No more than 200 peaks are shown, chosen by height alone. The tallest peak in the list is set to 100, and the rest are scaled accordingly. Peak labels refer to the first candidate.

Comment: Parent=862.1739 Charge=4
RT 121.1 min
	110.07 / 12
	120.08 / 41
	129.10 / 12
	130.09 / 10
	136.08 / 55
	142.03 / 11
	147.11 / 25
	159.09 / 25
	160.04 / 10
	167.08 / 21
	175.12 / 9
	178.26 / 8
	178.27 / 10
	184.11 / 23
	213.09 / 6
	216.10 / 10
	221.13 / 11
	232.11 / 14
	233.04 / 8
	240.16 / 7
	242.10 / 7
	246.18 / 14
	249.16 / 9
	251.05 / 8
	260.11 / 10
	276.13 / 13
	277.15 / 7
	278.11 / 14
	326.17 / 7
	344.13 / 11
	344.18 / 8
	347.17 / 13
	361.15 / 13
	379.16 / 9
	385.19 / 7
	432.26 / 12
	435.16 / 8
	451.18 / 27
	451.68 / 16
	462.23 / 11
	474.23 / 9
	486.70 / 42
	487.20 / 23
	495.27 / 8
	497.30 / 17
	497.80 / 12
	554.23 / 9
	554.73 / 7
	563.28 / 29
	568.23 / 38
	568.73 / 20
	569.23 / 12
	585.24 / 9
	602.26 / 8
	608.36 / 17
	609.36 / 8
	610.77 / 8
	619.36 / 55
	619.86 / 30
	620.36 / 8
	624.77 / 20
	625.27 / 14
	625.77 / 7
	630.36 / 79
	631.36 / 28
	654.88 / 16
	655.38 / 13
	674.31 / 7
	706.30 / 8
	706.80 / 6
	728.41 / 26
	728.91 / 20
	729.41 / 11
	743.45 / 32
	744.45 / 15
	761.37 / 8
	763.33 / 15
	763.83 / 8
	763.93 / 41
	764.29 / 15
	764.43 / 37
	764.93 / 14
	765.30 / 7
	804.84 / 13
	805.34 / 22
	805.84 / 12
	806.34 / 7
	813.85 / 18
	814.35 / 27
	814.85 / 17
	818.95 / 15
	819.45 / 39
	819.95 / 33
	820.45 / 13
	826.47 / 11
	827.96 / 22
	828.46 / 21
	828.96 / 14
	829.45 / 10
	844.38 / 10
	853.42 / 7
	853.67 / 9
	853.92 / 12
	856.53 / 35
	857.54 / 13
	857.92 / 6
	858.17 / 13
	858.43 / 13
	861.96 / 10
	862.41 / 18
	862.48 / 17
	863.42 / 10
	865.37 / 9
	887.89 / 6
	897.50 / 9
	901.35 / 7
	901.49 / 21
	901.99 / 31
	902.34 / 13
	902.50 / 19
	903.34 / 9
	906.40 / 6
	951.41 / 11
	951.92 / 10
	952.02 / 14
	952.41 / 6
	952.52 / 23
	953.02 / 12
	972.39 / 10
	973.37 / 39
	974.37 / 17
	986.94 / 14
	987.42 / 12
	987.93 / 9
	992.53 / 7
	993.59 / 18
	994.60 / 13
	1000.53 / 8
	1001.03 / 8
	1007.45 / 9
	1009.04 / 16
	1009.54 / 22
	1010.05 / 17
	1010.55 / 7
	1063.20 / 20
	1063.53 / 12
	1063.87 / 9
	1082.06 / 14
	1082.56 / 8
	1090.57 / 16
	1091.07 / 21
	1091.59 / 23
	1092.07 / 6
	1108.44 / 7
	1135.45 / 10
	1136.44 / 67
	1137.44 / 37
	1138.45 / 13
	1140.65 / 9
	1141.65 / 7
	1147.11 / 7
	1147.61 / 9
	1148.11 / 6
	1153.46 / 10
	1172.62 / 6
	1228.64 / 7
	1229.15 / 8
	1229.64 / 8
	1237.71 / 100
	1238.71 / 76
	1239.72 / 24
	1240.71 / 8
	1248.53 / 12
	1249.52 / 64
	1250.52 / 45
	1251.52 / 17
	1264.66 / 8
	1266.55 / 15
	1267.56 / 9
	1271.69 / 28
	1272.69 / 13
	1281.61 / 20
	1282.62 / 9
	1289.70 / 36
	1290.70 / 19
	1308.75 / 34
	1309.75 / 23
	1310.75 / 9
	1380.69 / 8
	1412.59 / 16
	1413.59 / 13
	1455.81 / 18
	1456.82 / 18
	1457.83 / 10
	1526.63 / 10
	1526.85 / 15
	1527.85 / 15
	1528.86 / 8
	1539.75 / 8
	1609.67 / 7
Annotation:
110.07  immonium H
120.08  immonium F
129.10  y1-H2O+
130.09  y1-NH3+
136.08  immonium Y
147.11  y1+
159.09  immonium W
216.10  internal NT
232.11  a2+
242.10  b2-H2O+
246.18  y2+
249.16  internal YI-CO
260.11  b2+
276.13  internal FQ
277.15  internal YI
278.11  internal YN
344.13  b3-NH3+
347.17  internal FQA
361.15  b3+
379.16  internal YNT
385.19  internal PTW
432.26  y3+
451.18  b7-H2O++
451.68  b7-H2O++ 13C
486.70  b8-H2O++
487.20  b8-H2O++ 13C
495.27  internal PFHL
497.30  y8++
497.80  y8++ 13C
568.23  b9-H2O++
568.73  b9-H2O++ 13C
569.23  b9-H2O++ 13C2
608.36  internal PFHLL
609.36  internal PFHLL 13C
619.36  y10++
619.86  y10++ 13C
620.36  y10++ 13C2
624.77  b10-H2O++
625.27  b10-H2O++ 13C
625.77  b10-H2O++ 13C2
630.36  y5+
631.36  y5+ 13C
654.88  y11++
655.38  y11++ 13C
706.30  b11-H2O++
706.80  b11-H2O++ 13C
728.41  y12++
728.91  y12++ 13C
729.41  y12++ 13C2
743.45  y6+
744.45  y6+ 13C
763.33  b12-H2O++
763.83  b12-H2O++ 13C
763.93  y13++
764.29  b6-H2O+
764.43  y13++ 13C
764.93  y13++ 13C2
765.30  b6-H2O+ 13C
813.85  b13-H2O++
814.35  b13-NH3++
814.85  b13-NH3++ 13C
818.95  y14-H2O++
819.45  y14-NH3++
819.95  y14-NH3++ 13C
820.45  y14-NH3++ 13C2
827.96  y14++
828.46  y14++ 13C
828.96  y14++ 13C2
856.53  y7+
857.54  y7+ 13C
857.92  parent-NH3++++
858.17  parent-NH3++++ 13C
858.43  parent-NH3++++ 13C2
901.35  b7-H2O+
901.49  y15++
901.99  y15++ 13C
902.50  y15++ 13C2
951.41  b15-H2O++
951.92  b15-H2O++ 13C
952.02  y16++
952.41  b15-H2O++ 13C2
952.52  y16++ 13C
953.02  y16++ 13C2
972.39  b8-H2O+
973.37  b8-NH3+
974.37  b8-NH3+ 13C
986.94  b16-H2O++
987.42  b16-NH3++
987.93  b16-NH3++ 13C
993.59  y8+
994.60  y8+ 13C
1000.53  y17-NH3++
1001.03  y17-NH3++ 13C
1009.04  y17++
1009.54  y17++ 13C
1010.05  y17++ 13C2
1010.55  y17++ 13C3
1082.06  y18-NH3++
1082.56  y18-NH3++ 13C
1090.57  y18++
1091.07  y18++ 13C
1135.45  b9-H2O+
1136.44  b9-NH3+
1137.44  b9-NH3+ 13C
1138.45  b9-NH3+ 13C2
1140.65  y9+
1141.65  y9+ 13C
1147.11  y19++
1147.61  y19++ 13C
1148.11  y19++ 13C2
1153.46  b9+
1228.64  y20++
1229.15  y20++ 13C
1237.71  y10+
1238.71  y10+ 13C
1239.72  y10+ 13C2
1240.71  y10+ 13C3
1248.53  b10-H2O+
1249.52  b10-NH3+
1250.52  b10-NH3+ 13C
1251.52  b10-NH3+ 13C2
1266.55  b10+
1267.56  b10+ 13C
1308.75  y11+
1309.75  y11+ 13C
1412.59  b11-NH3+
1413.59  b11-NH3+ 13C
1455.81  y12+
1456.82  y12+ 13C
1457.83  y12+ 13C2
1526.63  b12-NH3+
1526.85  y13+
1527.85  y13+ 13C
1528.86  y13+ 13C2
Candidates:
1. QMTYEEHAYIYNTFQAFAPFHLLPTWVK 99%
Mods: none | Theoretical neutral mass: 3444.6642 Da | Error: +0.7 ppm

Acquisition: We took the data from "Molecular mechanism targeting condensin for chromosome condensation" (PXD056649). The origin of the sample is Saccharomyces cerevisiae. Enzyme: trypsin. Data acquired on Orbitrap Fusion Lumos.